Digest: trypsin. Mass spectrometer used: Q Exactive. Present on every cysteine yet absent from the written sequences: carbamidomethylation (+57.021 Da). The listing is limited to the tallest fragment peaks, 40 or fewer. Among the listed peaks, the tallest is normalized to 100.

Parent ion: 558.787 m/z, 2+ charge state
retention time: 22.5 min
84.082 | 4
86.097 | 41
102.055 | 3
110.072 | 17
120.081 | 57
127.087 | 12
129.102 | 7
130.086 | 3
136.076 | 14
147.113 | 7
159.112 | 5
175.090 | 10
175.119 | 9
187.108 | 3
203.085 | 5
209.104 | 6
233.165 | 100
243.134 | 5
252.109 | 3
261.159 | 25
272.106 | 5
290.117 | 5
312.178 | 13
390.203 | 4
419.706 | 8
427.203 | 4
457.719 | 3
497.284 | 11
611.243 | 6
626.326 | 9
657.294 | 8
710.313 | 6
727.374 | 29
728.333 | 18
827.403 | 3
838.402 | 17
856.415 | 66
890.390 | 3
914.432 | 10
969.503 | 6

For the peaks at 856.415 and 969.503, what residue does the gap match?
Gap: 113.088 | Match: leucine or isoleucine (L/I) | Residue mass: 113.084

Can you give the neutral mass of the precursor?
That works out to 1115.559 Da: (m/z − 1.00728) × 2.

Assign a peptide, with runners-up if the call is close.
FIETEGGHVK
Conf.: 99%
Next best: n/a

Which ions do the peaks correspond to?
{"imm. K-NH3": 84.082, "imm. L/I": 86.097, "imm. E": 102.055, "imm. H": 110.072, "imm. F": 120.081, "y_1-H2O": 129.102, "y_1-NH3": 130.086, "y_1": 147.113, "a_2": 233.165, "internal IE": 243.134, "internal GGH": 252.109, "b_2": 261.159, "b_3": 390.203, "y_8-H2O²⁺": 419.706, "y_5": 497.284, "y_6": 626.326, "y_7": 727.374, "y_8-H2O": 838.402, "y_8": 856.415, "y_9": 969.503}

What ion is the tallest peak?
m/z 233.165 corresponds to a_2, i.e. the first 2 residues (FI), charge 1+, minus CO.

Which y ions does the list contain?
y1, y5, y6, y7, y8 and y9.

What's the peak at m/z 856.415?
Peak m/z 856.415 -> y_8: the last 8 residues (ETEGGHVK), charge 1+.